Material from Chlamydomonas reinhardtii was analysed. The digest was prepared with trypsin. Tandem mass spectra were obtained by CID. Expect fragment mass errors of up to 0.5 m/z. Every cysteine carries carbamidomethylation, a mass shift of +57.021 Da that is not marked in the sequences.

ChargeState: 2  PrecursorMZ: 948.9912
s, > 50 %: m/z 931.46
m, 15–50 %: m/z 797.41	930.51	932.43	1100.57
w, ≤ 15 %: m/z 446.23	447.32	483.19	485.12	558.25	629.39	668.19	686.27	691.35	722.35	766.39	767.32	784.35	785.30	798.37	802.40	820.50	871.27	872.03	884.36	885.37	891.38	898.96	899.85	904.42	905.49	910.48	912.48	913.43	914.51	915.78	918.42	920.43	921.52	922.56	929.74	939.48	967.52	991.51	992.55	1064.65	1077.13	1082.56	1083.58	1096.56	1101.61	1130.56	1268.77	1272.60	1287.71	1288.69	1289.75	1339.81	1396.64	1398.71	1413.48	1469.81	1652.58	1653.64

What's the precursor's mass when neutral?
First m/z − 1.00728, then × 2: 1895.968 Da.

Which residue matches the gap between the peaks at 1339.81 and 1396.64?
Gap: 56.83 | Match: glycine (G) | Residue mass: 57.02

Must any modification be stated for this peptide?
No.

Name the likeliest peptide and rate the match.
LSQVASSQEGLPAAGPASAR, 99%

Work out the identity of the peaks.
483.19: y5-H2O, 629.39: y7, 784.35: b8-NH3, 797.41: y9, 798.37: y9 iso1, 910.48: y10, 912.48: b9-H2O, 913.43: b9-NH3, 914.51: b9-NH3 iso1, 930.51: b9, 967.52: y11, 1082.56: b11-H2O, 1096.56: y12, 1100.57: b11, 1101.61: b11 iso1, 1268.77: b13, 1339.81: b14, 1396.64: b15, 1398.71: y15, 1469.81: y16

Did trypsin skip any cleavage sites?
No missed cleavages.

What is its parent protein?
Iar1 InvA related Kinesin (iar1, Q7X931), residues 526 to 545 (shared; other genes: 1).

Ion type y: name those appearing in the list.
y7, y9, y10, y11, y12, y15 and y16.